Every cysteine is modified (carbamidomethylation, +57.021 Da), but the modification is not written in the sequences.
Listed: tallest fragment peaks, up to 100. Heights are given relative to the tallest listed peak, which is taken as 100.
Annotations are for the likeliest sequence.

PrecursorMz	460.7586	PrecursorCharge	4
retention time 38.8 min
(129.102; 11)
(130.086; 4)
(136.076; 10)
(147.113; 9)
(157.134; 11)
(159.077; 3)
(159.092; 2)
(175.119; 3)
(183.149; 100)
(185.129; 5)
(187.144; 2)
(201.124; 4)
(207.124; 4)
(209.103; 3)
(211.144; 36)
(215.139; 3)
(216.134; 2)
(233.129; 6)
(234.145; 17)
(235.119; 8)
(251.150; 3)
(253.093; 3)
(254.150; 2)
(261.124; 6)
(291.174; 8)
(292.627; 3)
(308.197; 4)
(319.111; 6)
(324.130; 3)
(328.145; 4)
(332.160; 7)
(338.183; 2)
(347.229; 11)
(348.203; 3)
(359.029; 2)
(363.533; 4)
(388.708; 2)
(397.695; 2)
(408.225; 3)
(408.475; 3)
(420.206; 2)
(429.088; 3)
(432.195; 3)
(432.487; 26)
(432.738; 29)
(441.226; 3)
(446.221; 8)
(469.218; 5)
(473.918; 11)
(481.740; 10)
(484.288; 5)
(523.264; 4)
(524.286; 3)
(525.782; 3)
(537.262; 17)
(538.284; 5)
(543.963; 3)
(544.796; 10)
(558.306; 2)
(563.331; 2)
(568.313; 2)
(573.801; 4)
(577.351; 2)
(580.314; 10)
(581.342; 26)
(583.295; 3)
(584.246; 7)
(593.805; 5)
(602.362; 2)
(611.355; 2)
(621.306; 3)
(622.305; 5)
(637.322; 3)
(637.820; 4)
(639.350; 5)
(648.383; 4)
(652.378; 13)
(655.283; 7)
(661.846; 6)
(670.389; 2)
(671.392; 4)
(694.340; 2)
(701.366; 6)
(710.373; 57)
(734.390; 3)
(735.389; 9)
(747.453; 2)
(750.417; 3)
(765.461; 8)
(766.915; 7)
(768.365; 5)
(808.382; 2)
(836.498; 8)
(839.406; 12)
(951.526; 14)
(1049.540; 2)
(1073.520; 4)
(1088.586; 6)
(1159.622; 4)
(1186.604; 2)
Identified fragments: 147.113 [y1 +K] | 234.145 [y2 +S] | 347.229 [y3 +I] | 484.288 [y4 +H] | 581.342 [y5 +P] | 291.174 [y5^2+] | 652.378 [y6 +A] | 765.461 [y7 +L] | 836.498 [y8 +A] | 951.526 [y9 +D] | 1088.586 [y10 +H] | 544.796 [y10^2+] | 363.533 [y10^3+] | 1159.622 [y11 +A] | 580.314 [y11^2+] | 661.846 [y12^2+ +Y] | 710.373 [y13^2+ +P] | 473.918 [y13^3+] | 766.915 [y14^2+ +L] | 543.963 [y15^3+ +P] | 408.225 [y15^4+] | 432.487 [y16^4+ +P] | 211.144 [b2 +LP] | 308.197 [b3 +P] | 538.284 [b10^2+] | 129.102 [y1-H2O] | 130.086 [y1-NH3] | 216.134 [y2-H2O] | 563.331 [y5-H2O] | 747.453 [y7-H2O] | 701.366 [y13-H2O^2+] | 183.149 [a2] | 157.134 [internal AL-CO] | 185.129 [internal AL] | 201.124 [internal IS] | 207.124 [internal PH-CO] | 209.103 [internal AH] | 233.129 [internal PY-CO] | 235.119 [internal PH] | 251.150 [internal HI] | 253.093 [internal HD] | 261.124 [internal PY] | 324.130 [internal AHD] | 332.160 [internal PYA] | 338.183 [internal HIS] | 348.203 [internal PHI] | 469.218 [internal PYAH] | 568.313 [internal PPLPY] | 584.246 [internal PYAHD] | 639.350 [internal PPLPYA] | 655.283 [internal PYAHDA] | 136.076 [immonium Y] | 408.475 [y15^4+ iso1] | 432.738 [y16^4+ iso1]
Match: LPPLPYAHDALAPHISK
Confidence: 0.99
Modified residues: none
Elemental formula: C87H134N22O22
Monoisotopic mass: 1839.0043 Da
Mass error: +0.5 ppm
Bond coverage: 16 of 16
Protein match: Superoxide dismutase (sodA, Q0KE13)
Protein positions: 5-21
Precursor neutral mass: 1839.005 Da

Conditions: In terms of species, the sample is from Cupriavidus necator H16. Recorded for this sample: strain: H16 (DSM 428); genome: GCA_000009285.2; material: whole cells; setting: chemostat steady state; medium: minimal medium, ammonium limitation (fructose carbon source); dilution rate: 0.25 per hour. Cleaved with trypsin. Acquired on Q Exactive HF with HCD.